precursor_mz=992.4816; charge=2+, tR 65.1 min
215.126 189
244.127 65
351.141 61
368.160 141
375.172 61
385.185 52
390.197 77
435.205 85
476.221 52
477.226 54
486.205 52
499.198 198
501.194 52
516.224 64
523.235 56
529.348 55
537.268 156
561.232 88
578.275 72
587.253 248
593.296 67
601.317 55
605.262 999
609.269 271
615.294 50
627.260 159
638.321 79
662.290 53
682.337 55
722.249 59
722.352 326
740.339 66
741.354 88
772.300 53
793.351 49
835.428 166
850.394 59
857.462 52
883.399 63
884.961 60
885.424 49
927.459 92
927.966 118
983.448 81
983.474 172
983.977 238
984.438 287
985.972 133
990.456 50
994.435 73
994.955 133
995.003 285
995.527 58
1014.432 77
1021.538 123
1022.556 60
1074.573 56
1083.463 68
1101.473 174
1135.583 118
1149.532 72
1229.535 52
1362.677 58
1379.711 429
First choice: MKDTEPFNSVLLSSMER
Certainty: 0.99
Also possible: none in contention
Molecular formula: C84H138N22O29S2; Intensity explained: 44%; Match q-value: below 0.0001; Observed mass: 1982.949 Da; Order not shown by the fragments: M1-D3, P6-F7, S9-V10, M15-R17
Interpreted peaks: 375.172 = b_3, 435.205 = y_3, 476.221 = b_4, 587.253 = b_5-H2O, 605.262 = b_5, 609.269 = y_5, 722.352 = y_6, 835.428 = y_7, 983.474 = precursor-H2O(2+), 983.977 = precursor-NH3(2+), 1021.538 = y_9, 1135.583 = y_10, 1149.532 = b_10, 1362.677 = y_12-NH3, 1379.711 = y_12

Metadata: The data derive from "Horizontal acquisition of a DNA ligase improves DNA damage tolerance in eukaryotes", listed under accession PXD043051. Origin (species): Adineta vaga. Digestion: trypsin. The instrument used was timsTOF Pro.